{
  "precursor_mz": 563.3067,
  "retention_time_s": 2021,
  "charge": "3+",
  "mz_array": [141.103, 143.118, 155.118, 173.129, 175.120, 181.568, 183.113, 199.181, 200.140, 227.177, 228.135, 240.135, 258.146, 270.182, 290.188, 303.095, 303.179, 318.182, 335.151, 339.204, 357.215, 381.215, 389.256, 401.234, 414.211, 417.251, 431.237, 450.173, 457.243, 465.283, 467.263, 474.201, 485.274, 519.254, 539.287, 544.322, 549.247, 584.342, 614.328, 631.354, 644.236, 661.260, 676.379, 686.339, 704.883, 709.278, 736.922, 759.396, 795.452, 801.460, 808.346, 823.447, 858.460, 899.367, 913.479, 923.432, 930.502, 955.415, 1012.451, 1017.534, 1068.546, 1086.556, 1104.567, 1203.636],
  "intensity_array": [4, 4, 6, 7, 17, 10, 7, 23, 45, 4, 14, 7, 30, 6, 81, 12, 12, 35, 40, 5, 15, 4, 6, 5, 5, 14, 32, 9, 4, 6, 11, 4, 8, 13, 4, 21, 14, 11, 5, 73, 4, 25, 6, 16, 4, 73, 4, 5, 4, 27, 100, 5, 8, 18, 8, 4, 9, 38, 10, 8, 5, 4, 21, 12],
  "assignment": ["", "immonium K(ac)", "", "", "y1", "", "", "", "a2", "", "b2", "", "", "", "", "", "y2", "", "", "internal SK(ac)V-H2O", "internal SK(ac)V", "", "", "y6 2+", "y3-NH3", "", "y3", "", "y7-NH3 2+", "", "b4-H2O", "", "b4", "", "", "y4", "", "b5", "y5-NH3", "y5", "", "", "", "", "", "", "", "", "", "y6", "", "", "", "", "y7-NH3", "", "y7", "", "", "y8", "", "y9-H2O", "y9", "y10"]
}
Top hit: NISK(ac)VSSEK(ac)SIQQR
Confidence: 0.90
Monoisotopic mass: 1686.8901 Da | Backbone bonds with an ion: 11 of 13 | Protein: mRNA export factor MEX67 (MEX67, Q99257) | Protein positions: 340-353 | Order not fixed by the main ion series: N1-I2, S3-K4

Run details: Sample from Saccharomyces cerevisiae. Sample details: material: cells; medium: medium lacking leucine and uracil. The digesting enzyme was trypsin. Fragmentation was carried out by HCD, with Orbitrap Eclipse as the instrument.